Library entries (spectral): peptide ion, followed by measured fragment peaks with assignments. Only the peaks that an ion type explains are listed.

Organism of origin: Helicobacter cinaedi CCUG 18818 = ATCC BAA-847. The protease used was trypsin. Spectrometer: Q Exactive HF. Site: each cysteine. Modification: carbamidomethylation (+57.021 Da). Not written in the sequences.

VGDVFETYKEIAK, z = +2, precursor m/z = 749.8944
120.081 13 Imm-F
129.102 24 a2
130.087 12 y1-17
147.113 18 y1
157.097 8 b2
200.140 9 y2-18
218.150 20 y2
219.150 9 int(VF-28)
247.144 8 int(VF)
272.124 100 b3
277.119 9 int(FE)
331.234 7 y3
343.197 34 a4
371.189 7 b4
419.192 9 int(GDVF)
442.266 7 y4-18
460.278 12 y4
522.255 7 int(ETYK)
564.801 10 y9^2+
700.357 8 y12^2+
852.484 25 y7
981.524 31 y8
1128.593 41 y9
1168.555 7 b10
Estimated probability: 0.99

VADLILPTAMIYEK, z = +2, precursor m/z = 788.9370
136.076 7 Imm-Y
143.118 11 a2
147.113 6 y1
171.113 18 b2
199.180 10 int(LI-28)
201.123 12 int(DL-28)
227.175 16 int(LI)
229.118 15 int(DL)
252.134 7 int(PTA-18)
270.145 14 int(PTA)
286.139 100 b3
300.155 30 int(ADL)
342.202 16 int(DLI)
371.229 32 a4
399.224 43 b4
401.185 33 int(PTAM)
413.239 26 int(ADLI)
439.219 24 y3
484.313 12 a5
512.307 16 b5
514.269 31 int(PTAMI)
552.302 16 y4
677.333 12 int(PTAMIY)
683.343 9 y5
754.380 9 y6
952.480 89 y8
1065.565 47 y9
1178.650 13 y10
Estimated probability: 0.99

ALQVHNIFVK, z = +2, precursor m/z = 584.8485
101.071 45 Imm-Q
110.072 46 Imm-H
120.081 47 Imm-F
129.102 86 y1-18
130.086 59 y1-17
147.113 69 y1
157.134 100 a2
185.129 40 b2
200.139 84 int(QV-28)
228.134 30 int(QV)
242.150 19 int(LQ)
246.181 35 y2
252.109 22 int(HN)
313.187 45 b3
351.176 21 int(VHN)
365.191 27 int(QVH)
393.252 23 y3
484.273 29 y8-17^2+
512.261 22 int(HNIF)
549.318 17 b5
620.379 31 y5
663.358 32 b6
757.435 61 y6
776.442 38 b7
856.506 42 y7
923.513 21 b8
967.540 18 y8-17
984.569 21 y8
Estimated probability: 0.99

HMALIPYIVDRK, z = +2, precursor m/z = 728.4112
110.072 52 Imm-H
129.102 16 y1-18
136.076 7 Imm-Y
147.112 6 y1
203.085 4 int(MA)
241.112 15 a2
261.124 3 int(PY)
269.107 68 b2
303.214 21 y2
316.169 7 int(MAL)
322.133 29 b3-18
340.144 28 b3
374.207 4 int(IPY)
425.232 9 a4
453.228 45 b4
499.298 5 y4-18
538.317 10 a5
566.312 18 b5
744.401 5 int(PYIVDR)
872.502 4 y7-18
873.488 9 y7-17
890.509 100 y7
1003.592 21 y8
1116.678 19 y9
1187.715 74 y10
1318.757 24 y11
Estimated probability: 0.99

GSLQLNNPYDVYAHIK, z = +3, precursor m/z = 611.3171
110.072 48 Imm-H
129.102 54 y1-18
136.076 74 Imm-Y
147.113 29 y1
173.128 25 int(SL-28)
201.123 26 int(SL)
209.104 21 int(AH)
228.135 30 int(LN)
240.135 64 b3-18
242.150 72 int(LQ)
251.150 27 int(HI)
260.197 21 y2
372.165 24 int(YAH)
376.150 42 int(PYD)
397.256 48 y3
468.294 45 y4
553.287 39 y9^2+
631.358 63 y5
730.426 44 y6
845.453 100 y7
1008.516 49 y8
1105.569 68 y9
Estimated probability: 0.99

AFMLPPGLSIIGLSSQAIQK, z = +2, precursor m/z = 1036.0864
104.053 12 Imm-M
120.081 6 Imm-F
147.113 4 y1
191.118 22 a2
219.113 69 b2
257.160 8 y2-18
258.144 12 y2-17
275.171 12 y2
350.153 52 b3
365.218 11 int(LPPG)
388.255 6 y3
452.251 7 int(PPGLS)
459.294 6 y4
468.282 5 int(PGLSI)
565.334 9 int(PPGLSI)
674.382 5 y6
756.443 6 y15^2+
761.414 12 y7
796.458 7 y16-17^2+
804.970 100 y16^2+
931.520 23 y9
1044.604 15 y10
1157.694 5 y11
1244.722 11 y12
1414.823 8 y14
1511.881 16 y15
1608.933 46 y16
Estimated probability: 0.99